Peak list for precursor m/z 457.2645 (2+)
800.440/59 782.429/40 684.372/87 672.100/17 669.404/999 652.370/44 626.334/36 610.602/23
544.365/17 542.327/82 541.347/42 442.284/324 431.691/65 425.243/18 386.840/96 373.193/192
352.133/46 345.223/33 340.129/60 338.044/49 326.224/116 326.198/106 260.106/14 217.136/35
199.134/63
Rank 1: LMQVPGLR, 99%
Modifications: none
Molecular formula: C40H72N12O10S
Theoretical neutral mass: 912.5215 Da
Mass error: -7.7 ppm
Intensity explained: 67%
Backbone bonds with an ion: 6 of 7
From protein: AraC-family transcriptional regulator (CCNA_01858, A0A0H3C7L0)
Organism: Caulobacter vibrioides
Neutral mass: 912.514 Da
Residues whose order the peaks leave open: L7-R8
Ion assignments:
* 345.223 = y3+ +GLR
* 442.284 = y4+ +P
* 541.347 = y5+ +V
* 669.404 = y6+ +Q
* 800.440 = y7+ +M
* 373.193 = b3+ +LMQ
* 626.334 = b6+ +VPG
* 425.243 = y4-NH3+
* 652.370 = y6-NH3+
* 217.136 = a2+
* 260.106 = internal MQ

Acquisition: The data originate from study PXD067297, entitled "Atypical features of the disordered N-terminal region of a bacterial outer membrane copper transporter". Sampled organism(s): Caulobacter vibrioides NA1000. Conditions of this sample: strain: NA1000; medium: PYE. Peptides were produced with trypsin as the protease. Source instrument: timsTOF Pro.